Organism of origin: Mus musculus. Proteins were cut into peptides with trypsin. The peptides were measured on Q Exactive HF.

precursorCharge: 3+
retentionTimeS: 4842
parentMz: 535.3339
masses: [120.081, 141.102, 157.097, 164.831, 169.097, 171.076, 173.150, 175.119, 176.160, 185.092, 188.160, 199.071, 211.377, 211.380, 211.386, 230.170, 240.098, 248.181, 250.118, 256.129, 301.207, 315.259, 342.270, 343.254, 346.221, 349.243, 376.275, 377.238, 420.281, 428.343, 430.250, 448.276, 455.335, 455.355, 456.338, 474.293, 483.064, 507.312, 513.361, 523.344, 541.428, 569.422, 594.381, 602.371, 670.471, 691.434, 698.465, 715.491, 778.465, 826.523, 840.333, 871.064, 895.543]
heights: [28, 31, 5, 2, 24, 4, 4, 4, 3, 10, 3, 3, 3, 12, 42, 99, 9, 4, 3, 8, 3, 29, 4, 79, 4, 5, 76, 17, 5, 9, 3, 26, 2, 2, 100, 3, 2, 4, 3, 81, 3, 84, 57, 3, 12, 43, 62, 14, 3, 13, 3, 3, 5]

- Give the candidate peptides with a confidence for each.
  (+229.16)-IILEQSPAFK(+229.16)
Reliability: 99%

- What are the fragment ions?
    376.275 y1
  523.344 y2
  594.381 y3
  691.434 y4
  346.221 y4++
  778.465 y5
  343.254 b1
  456.338 b2
  569.422 b3
  698.465 b4
  826.523 b5
  895.543 b6-H2O
  315.259 a1
  428.343 a2
  541.428 a3
  670.471 a4
  141.102 PA-CO internal
  157.097 SP-CO internal
  169.097 PA internal
  185.092 SP internal
  256.129 SPA internal
  120.081 F immonium
  230.170 whole tag

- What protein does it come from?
  Peroxisomal coenzyme A diphosphatase NUDT7 (Nudt7, Q99P30), residues 202 to 211.

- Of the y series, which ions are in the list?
  y1, y2, y3, y4 and y5.

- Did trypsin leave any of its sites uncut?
  None were missed.

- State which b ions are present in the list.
  b1, b2, b3, b4 and b5.